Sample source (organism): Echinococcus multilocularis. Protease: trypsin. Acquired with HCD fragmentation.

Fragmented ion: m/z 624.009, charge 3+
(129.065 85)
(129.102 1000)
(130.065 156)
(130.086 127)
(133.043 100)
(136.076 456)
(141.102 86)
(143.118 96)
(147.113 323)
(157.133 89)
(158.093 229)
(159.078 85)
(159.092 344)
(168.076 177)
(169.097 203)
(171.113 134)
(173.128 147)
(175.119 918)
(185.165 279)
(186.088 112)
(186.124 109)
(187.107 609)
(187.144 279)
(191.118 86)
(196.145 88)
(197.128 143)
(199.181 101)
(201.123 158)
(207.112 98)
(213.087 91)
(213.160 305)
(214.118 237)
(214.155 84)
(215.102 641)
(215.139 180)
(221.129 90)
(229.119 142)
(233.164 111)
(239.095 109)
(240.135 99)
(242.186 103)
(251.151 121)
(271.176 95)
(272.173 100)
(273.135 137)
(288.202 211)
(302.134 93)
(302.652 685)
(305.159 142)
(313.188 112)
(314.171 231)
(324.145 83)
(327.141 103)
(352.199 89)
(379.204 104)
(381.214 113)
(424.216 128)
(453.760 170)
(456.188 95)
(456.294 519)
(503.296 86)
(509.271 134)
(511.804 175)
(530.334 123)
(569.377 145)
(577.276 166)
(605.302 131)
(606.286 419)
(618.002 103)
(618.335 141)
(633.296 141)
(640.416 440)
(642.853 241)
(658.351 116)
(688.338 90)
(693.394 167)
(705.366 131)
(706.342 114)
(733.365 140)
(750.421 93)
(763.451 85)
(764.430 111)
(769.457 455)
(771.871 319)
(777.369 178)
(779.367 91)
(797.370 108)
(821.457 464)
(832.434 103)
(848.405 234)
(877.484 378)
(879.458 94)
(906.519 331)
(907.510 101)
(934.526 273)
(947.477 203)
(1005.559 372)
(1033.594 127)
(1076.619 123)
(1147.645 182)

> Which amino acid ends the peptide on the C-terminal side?
Arginine, i.e. R.

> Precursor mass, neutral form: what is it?
The neutral mass is 1869.005 Da, from (m/z − 1.00728) × 3.

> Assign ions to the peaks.
- 175.12: y1
- 456.29: y4
- 769.46: y7
- 640.42: y6
- 159.09: Imm-W
- 906.52: y8
- 642.85: y12++
- 848.41: b8-NH3
- 314.17: int EAL
- 158.09: a2
- 288.20: y2
- 947.48: b9-NH3
- 1147.65: y11
- 777.37: b7-NH3
- 168.08: b2-H2O
- 453.76: y8++
- 569.38: y5
- 618.34: p-NH3+++
- 424.22: b8-H2O++
- 1076.62: y10
- 186.09: b2
- 618.00: p-H2O+++
- 271.18: y2-NH3
- 456.19: b4-NH3
- 352.20: int TLH
- 503.30: y9++

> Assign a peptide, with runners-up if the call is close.
1) QGWTLHAAVHEALPAIR [0.99]

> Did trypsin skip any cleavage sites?
No site was missed.

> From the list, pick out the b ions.
b2.